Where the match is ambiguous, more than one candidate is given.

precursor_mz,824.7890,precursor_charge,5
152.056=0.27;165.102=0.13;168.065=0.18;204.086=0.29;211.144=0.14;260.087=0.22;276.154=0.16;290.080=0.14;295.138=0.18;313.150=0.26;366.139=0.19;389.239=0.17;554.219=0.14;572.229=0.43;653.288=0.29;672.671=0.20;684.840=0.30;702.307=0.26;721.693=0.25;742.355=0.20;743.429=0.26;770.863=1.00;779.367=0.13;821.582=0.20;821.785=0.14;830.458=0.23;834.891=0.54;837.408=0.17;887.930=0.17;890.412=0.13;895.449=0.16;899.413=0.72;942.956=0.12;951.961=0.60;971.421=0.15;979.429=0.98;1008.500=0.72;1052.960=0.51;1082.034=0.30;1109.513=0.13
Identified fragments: [(770.86, "y16++"), (979.43, "y19++"), (1008.50, "b19++"), (899.41, "y18++"), (951.96, "b18++"), (834.89, "y17++"), (1052.96, "y20++"), (572.23, "b6"), (684.84, "y14++"), (1082.03, "b20++"), (653.29, "y19+++"), (702.31, "y20+++"), (313.15, "int. PSQ"), (743.43, "y7"), (830.46, "y8"), (260.09, "b3"), (742.36, "y15++"), (295.14, "int. PSQ-H2O"), (887.93, "b17++"), (837.41, "b16++"), (389.24, "y3"), (276.15, "y2"), (895.45, "b9"), (290.08, "int. C[Carbamidomethyl]E"), (554.22, "b6-H2O"), (211.14, "int. PL"), (1109.51, "y21++"), (890.41, "y18-H2O++"), (942.96, "b18-H2O++")]
Peptide call: SGDPSQPLLPQHSSLETQLFC[Carbamidomethyl]EQGDGGTEGHSPSGILEK, 90%
Modified residues: carbamidomethylation on C21 | Formula: C174H271N49O65S | Monoisotopic mass: 4118.9127 Da | Error: -1.0 ppm | Share of listed intensity explained: 82% | Observed mass: 4118.909 Da | Residues the ladder does not order: S1-D3, P4-Q6, P7-L9, P10-E16, G26-H31, P33-I36, E38-K39

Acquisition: The protein sample was treated with trypsin for digestion. Note that fragmentation was by HCD.